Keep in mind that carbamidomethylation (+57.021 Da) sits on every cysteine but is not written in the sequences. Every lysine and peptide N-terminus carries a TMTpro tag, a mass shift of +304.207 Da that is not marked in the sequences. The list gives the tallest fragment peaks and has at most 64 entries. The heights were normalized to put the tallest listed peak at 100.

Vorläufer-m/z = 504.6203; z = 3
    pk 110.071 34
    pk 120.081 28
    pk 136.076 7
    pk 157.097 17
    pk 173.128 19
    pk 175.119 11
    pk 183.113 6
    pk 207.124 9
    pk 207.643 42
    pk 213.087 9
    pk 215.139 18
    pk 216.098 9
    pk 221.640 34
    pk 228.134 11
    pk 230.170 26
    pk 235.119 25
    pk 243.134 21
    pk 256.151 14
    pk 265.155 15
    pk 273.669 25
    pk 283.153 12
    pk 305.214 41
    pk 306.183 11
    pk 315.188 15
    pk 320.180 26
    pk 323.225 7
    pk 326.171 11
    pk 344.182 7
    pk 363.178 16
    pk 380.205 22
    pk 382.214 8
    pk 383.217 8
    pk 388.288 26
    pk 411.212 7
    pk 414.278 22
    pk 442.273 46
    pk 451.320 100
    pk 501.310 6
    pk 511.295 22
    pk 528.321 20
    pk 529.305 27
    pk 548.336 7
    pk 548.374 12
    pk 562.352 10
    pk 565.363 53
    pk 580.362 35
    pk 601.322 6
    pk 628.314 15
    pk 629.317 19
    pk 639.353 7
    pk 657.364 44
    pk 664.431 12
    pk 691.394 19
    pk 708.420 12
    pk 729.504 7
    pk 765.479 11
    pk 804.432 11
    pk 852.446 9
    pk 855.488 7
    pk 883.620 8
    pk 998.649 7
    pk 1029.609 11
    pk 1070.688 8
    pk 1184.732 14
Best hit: HSQFQEK
ID confidence: 0.99
Monoisotopic mass: 1510.8389 Da | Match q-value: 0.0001 | Neutral mass: 1510.839 Da
Assigned peaks: y1 (451.320), b1 (442.273), b3 (657.364), cleaved tag (305.214), y2 (580.362), b1++ (221.640), Imm-H (110.071), Imm-F (120.081), b2 (529.305), b3-H2O++ (320.180), a1 (414.278), b2-H2O (511.295), y3-NH3 (691.394), b2++ (265.155), b2-H2O++ (256.151), y3 (708.420), b4 (804.432), y2-H2O (562.352), SQ internal (216.098), y4 (855.488), b3-H2O (639.353), a2 (501.310)

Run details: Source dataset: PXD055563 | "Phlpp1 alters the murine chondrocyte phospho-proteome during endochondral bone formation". Sample species: Mus musculus. The sample: material: chondrocytes; extract: total protein (unenriched); fraction: 04. Proteolytic enzyme: trypsin. The instrument used was Orbitrap Fusion Lumos.